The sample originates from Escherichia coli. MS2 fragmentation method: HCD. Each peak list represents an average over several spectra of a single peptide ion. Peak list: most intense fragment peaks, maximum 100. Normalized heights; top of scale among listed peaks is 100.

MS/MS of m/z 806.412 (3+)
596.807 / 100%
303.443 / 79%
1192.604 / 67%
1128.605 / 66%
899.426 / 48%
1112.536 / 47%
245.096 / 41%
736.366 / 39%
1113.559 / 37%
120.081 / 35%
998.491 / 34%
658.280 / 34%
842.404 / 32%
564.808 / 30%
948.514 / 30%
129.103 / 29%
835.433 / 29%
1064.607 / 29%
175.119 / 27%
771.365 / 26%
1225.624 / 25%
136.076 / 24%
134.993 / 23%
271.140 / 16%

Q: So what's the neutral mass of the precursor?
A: 2416.214 Da. Working: subtract the proton mass 1.00728 from the m/z, then multiply by 3.

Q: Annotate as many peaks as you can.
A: y10²⁺ = 596.81, y10 = 1192.60, y10-CH4SO = 1128.61, b8 = 899.43, b10 = 1112.54, int PM[Oxidation] = 245.10, y6 = 736.37, b9 = 998.49, b5 = 658.28, b7 = 842.40, y10-CH4SO²⁺ = 564.81, y8 = 948.51, y7 = 835.43, y1 = 175.12, b6 = 771.37, b11 = 1225.62, Imm-Y = 136.08, int GVN = 271.14

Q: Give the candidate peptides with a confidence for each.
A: EHYEVIAGVNIPM[Oxidation]LVETLM[Oxidation]AR - 99%

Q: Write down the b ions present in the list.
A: b5, b6, b7, b8, b9, b10 and b11.